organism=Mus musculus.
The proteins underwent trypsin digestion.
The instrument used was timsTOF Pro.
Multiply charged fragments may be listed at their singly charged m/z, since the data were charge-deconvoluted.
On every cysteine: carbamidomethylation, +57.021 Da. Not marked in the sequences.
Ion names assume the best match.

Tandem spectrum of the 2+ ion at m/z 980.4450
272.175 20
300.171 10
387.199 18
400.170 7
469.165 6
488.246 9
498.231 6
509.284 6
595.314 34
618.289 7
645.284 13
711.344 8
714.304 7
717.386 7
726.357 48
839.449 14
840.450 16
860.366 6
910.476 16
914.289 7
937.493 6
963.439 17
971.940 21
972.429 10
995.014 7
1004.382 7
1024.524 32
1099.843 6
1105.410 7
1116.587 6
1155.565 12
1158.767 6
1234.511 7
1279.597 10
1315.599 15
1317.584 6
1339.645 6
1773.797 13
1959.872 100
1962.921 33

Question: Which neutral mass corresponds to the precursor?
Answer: Evaluating 2 × (m/z − 1.00728) gives 1958.875 Da.

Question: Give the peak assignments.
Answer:
y5: 595.314
y6: 726.357
y7: 839.449
y8: 910.476
y9: 1024.524
y10: 1155.565
y11: 1315.599
y15: 1773.797
b2: 300.171
b3: 387.199
b5: 645.284
b10: 1234.511
y12-NH3++: 714.304
b4-H2O: 498.231
a2: 272.175
parent-NH3++: 971.940
parent: 1959.872

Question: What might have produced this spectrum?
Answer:
* WLSEECMNAIMSFVSR	99%

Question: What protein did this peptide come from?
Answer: Enoyl-CoA delta isomerase 2 (Eci2, Q9WUR2), residues 372 to 387.

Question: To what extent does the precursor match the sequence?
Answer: Error in ppm: +3.4 (calculated m/z 980.4417).

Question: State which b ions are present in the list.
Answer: b2, b3, b5 and b10.